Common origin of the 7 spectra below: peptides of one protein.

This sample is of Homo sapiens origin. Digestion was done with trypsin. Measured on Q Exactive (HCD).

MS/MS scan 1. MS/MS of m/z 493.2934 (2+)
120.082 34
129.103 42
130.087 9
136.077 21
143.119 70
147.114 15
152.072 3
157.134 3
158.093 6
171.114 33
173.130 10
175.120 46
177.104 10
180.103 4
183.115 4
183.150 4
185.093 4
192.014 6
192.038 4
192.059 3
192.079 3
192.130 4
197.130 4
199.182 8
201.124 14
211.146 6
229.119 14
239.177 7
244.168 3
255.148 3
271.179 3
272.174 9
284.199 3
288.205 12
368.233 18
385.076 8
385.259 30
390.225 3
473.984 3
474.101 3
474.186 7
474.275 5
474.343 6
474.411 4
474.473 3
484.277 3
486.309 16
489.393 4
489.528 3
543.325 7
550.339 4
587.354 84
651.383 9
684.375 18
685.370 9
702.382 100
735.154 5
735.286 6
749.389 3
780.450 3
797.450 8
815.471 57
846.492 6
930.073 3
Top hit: GLLDTTPIR (0.99)
Labelled peaks:
y1 +R: 175.12
y2 +I: 288.21
y3 +P: 385.26
y4 +T: 486.31
y5 +T: 587.35
y6 +D: 702.38
y7 +L: 815.47
b2 +GL: 171.11
b3 +L: 284.20
y1-NH3: 158.09
y2-NH3: 271.18
y3-NH3: 368.23
y6-H2O: 684.38
y7-H2O: 797.45
a2: 143.12
internal PI-CO: 183.15
internal LD-CO: 201.12
internal PI: 211.15
internal LD: 229.12

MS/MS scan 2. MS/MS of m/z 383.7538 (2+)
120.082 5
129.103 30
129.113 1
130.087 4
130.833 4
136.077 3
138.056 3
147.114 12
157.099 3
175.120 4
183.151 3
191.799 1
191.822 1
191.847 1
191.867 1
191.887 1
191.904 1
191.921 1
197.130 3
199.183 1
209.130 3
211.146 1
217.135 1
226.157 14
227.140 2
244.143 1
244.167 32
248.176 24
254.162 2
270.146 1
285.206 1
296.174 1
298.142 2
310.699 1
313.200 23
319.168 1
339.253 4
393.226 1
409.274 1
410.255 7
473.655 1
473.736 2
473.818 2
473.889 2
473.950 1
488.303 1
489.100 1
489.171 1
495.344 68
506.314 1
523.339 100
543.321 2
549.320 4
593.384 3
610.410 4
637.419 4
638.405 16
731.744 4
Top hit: GVRPLPK (0.95)
Labelled peaks:
y1 +K: 147.11
y2 +P: 244.17
y5 +RPL: 610.41
b2 +GV: 157.10
b3 +R: 313.20
b4 +P: 410.26
b5 +L: 523.34
b6++ +P: 310.70
y1-NH3: 130.09
y2-H2O: 226.16
y2-NH3: 227.14
y5-NH3: 593.38
b3-NH3: 296.17
b4-NH3: 393.23
b5-NH3: 506.31
a2: 129.10
a3: 285.21
a5: 495.34
internal PL-CO: 183.15
internal PL: 211.15
internal RP: 254.16
Imm-R: 129.11

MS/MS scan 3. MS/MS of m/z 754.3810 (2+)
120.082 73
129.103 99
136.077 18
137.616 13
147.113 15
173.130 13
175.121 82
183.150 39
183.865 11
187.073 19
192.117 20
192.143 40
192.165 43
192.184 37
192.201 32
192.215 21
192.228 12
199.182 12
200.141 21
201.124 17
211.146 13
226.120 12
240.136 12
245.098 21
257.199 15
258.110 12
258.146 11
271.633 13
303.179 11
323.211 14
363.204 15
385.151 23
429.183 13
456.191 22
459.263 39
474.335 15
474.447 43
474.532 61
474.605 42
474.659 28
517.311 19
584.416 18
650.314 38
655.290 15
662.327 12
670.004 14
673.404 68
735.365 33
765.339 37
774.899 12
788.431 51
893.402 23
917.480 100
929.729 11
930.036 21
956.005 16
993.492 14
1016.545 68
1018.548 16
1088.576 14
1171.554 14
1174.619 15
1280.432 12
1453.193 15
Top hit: EGFSAVEDGVLTQR (0.99)
Labelled peaks:
y1 +R: 175.12
y2 +Q: 303.18
y4 +LT: 517.31
y6 +GV: 673.40
y7 +D: 788.43
y8 +E: 917.48
y9 +V: 1016.55
y11 +SA: 1174.62
b2 +EG: 187.07
internal SAV-H2O: 240.14
internal SAV: 258.15
Imm-F: 120.08

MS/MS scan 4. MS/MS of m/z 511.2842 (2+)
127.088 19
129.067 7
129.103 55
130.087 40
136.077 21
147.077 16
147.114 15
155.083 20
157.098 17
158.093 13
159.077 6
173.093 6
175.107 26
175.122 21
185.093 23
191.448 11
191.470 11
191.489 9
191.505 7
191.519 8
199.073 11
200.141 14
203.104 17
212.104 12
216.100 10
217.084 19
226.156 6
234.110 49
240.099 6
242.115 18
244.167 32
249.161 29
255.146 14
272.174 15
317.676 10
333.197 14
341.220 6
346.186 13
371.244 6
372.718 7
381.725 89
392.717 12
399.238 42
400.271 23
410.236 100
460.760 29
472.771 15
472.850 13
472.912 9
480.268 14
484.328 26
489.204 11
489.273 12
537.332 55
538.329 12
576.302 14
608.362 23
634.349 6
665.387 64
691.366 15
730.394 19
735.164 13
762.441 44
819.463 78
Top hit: TTGPGAHRPK (0.99)
Labelled peaks:
y1 +K: 147.11
y2 +P: 244.17
y3 +R: 400.27
y4 +H: 537.33
y5 +A: 608.36
y6 +G: 665.39
y6++: 333.20
y7 +P: 762.44
y7++: 381.73
y8 +G: 819.46
y8++: 410.24
y9++ +T: 460.76
b2 +TT: 203.10
y1-H2O: 129.10
y1-NH3: 130.09
y2-H2O: 226.16
b2-H2O: 185.09
b3-H2O: 242.12
a2: 175.11
internal GP-CO: 127.09
internal GA: 129.07
internal GP: 155.08
internal TG: 159.08
internal GPG: 212.10

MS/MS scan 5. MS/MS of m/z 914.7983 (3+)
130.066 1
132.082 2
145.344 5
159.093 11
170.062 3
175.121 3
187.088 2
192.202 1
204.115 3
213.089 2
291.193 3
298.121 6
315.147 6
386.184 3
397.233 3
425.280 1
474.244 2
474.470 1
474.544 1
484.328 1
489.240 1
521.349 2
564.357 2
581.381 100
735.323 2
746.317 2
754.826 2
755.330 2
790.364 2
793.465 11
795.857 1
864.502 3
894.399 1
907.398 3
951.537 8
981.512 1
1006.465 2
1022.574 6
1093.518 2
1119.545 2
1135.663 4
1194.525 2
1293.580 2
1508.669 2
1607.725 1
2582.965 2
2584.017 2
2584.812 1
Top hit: WQASEPAHSVN[Deamidated]GEGGVLASAPDPPVLR (0.90)
Labelled peaks:
y1 +R: 175.12
y4 +PVL: 484.33
y5 +P: 581.38
y5++: 291.19
y7 +PD: 793.47
y7++: 397.23
y8 +A: 864.50
y9 +S: 951.54
y10 +A: 1022.57
y11 +L: 1135.66
b2 +WQ: 315.15
b3 +A: 386.18
b10: 1093.52
b15: 1508.67
b15++: 754.83
b16 +V: 1607.73
y5-NH3: 564.36
b2-NH3: 298.12
b15-NH3++: 746.32
b16-NH3++: 795.86
internal PD: 213.09
Imm-W: 159.09
b15++ isotope: 755.33

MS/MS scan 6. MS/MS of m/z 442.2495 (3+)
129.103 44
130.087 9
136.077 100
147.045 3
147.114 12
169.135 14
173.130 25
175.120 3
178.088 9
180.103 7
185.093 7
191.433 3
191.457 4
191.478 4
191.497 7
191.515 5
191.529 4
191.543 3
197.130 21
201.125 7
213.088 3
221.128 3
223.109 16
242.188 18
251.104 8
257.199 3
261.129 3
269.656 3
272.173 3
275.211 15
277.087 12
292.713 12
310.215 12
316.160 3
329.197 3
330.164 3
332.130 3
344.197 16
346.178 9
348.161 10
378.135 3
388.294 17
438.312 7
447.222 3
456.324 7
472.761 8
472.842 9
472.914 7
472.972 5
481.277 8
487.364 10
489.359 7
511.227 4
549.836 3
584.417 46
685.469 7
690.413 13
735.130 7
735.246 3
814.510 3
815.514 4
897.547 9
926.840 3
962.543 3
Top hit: YSIM[Oxidation]ETPVLKK (0.99)
Labelled peaks:
y1 +K: 147.11
y2 +K: 275.21
y3 +L: 388.29
y4 +V: 487.36
y5 +P: 584.42
y5++: 292.71
y6 +T: 685.47
y7 +E: 814.51
y8++ +M[Oxidation]: 481.28
b2 +YS: 251.10
b4 +IM[Oxidation]: 511.23
y1-H2O: 129.10
y1-NH3: 130.09
y2-H2O: 257.20
y8-CH4SO: 897.55
y8-NH3++: 472.76
b3-H2O: 346.18
a2: 223.11
internal PV-CO: 169.14
internal SI-CO: 173.13
internal PV: 197.13
internal SI: 201.13
internal LK: 242.19
internal IM[Oxidation]: 261.13
internal M[Oxidation]E: 277.09
internal PVL: 310.22
internal SIM[Oxidation]: 348.16
internal M[Oxidation]ET: 378.14
internal PVLK: 438.31
Imm-Y: 136.08

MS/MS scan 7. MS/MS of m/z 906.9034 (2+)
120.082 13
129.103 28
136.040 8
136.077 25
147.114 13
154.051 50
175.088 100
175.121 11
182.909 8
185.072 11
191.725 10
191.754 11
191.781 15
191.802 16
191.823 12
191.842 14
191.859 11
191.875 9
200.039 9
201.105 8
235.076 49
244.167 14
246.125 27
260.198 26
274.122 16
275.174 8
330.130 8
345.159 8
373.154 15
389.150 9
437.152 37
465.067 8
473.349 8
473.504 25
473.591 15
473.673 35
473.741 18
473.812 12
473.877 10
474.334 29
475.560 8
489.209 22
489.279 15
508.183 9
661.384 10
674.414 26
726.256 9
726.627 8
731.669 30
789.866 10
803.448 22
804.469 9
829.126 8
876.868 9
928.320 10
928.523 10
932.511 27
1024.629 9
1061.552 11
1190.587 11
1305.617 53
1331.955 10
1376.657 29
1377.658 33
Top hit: SM[Oxidation]W[Oxidation]ADEEEEAETLLK (0.90)
Labelled peaks:
y1 +K: 147.11
y2 +L: 260.20
y4 +TL: 474.33
y6 +AE: 674.41
y7 +E: 803.45
y8 +E: 932.51
y9 +E: 1061.55
y10 +E: 1190.59
y11 +D: 1305.62
y12 +A: 1376.66
y13++ +W[Oxidation]: 789.87
b2 +SM[Oxidation]: 235.08
b3 +W[Oxidation]: 437.15
b4 +A: 508.18
y1-H2O: 129.10
b3-CH4SO: 373.15
internal EEA: 330.13
internal W[Oxidation]AD: 389.15
y12 isotope: 1377.66

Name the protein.
Structure-specific endonuclease subunit SLX4 (SLX4, Q8IY92).